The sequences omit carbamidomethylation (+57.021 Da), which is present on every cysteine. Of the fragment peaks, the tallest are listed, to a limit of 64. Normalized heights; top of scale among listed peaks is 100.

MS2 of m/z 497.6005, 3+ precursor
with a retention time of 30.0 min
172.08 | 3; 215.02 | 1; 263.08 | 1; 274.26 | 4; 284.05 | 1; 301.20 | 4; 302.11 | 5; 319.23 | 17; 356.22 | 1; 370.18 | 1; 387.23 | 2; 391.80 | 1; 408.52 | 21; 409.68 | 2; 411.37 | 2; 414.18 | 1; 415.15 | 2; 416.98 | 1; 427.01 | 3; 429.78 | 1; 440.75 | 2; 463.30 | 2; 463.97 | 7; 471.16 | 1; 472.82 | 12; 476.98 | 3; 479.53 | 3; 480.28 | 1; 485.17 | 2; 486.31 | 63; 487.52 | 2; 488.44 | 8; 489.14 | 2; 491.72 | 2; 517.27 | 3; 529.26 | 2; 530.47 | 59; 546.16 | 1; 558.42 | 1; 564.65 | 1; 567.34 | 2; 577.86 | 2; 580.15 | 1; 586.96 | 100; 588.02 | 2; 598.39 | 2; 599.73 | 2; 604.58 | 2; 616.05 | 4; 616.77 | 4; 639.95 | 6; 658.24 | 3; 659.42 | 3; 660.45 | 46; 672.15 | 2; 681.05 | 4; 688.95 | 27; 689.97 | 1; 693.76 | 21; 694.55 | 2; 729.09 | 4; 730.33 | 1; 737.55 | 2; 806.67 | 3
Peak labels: {"b2+": 172.08, "b3-H2O+": 301.20, "b3-NH3+": 302.11, "b3+": 319.23, "y7++": 408.52, "b4-NH3+": 415.15, "y8++": 472.82, "y4+": 517.27, "y9++": 530.47, "y10++": 586.96, "y11++": 660.45, "y12++": 688.95}
Plausible peptides: {"NGFLDEAKVQLEK": "99%"}
Modifications: none | Elemental formula: C66H107N17O22 | Theoretical neutral mass: 1489.7777 Da | Mass error: +1.3 ppm | Share of listed intensity explained: 60% | Organism: Acetobacterium wieringae | Measured neutral mass: 1489.780 Da

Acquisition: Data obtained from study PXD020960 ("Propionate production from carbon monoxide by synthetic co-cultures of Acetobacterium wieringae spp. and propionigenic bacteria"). Species listed for the study: Acetobacterium wieringae and Anaerotignum neopropionicum DSM 3847. Conditions of this sample: strain: Acetobacterium wieringae strain JM + Anaerotignum neopropionicum DSM 3847; material: cell pellet; treatment: carbon monoxide with 20 mM acetate; medium: basal medium with 1 mM formate, 0.1 g/L yeast extract, 20 mM acetate, CO/N2/CO2 (50:30:20) headspace; time: day 4; extract: SDS lysate, in-gel trypsin digest; fraction: gel slice 2. Enzyme: trypsin. Run on LTQ Orbitrap, fragmented with CID. Fragment masses are of low resolution, good to about 0.5 m/z.